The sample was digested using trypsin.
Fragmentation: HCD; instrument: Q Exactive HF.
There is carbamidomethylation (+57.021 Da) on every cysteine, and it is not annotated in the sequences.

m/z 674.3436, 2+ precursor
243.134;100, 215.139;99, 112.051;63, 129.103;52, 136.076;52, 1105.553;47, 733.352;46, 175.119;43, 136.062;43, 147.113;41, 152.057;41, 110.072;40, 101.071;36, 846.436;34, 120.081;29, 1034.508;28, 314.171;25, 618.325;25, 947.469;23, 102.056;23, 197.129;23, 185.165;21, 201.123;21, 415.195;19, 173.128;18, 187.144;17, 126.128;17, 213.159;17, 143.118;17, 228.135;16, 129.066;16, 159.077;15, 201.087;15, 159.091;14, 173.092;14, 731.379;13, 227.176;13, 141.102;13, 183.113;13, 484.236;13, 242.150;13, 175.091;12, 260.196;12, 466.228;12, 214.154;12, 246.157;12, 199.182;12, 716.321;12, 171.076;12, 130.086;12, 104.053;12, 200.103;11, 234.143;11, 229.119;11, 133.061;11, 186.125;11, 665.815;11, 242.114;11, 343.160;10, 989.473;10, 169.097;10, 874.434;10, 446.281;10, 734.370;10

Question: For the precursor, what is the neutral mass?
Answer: 1346.673 Da, where the mass equals 2 times (m/z − 1.00728).

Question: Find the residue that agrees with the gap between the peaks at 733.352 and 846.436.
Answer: The interval measures 113.084 and matches leucine or isoleucine (L/I), residue mass 113.084.

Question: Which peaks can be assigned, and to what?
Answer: 133.061: y1 +N; 618.325: y5; 733.352: y6 +D; 846.436: y7 +I; 947.469: y8 +T; 1034.508: y9 +S; 1105.553: y10 +A; 243.134: b2 +LE; 314.171: b3 +A; 716.321: y6-NH3; 484.236: b5-H2O; 215.139: a2; 665.815: prec-NH3^2; 102.056: E immonium

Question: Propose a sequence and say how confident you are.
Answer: LEASTIDTERVN
Posterior probability: 99%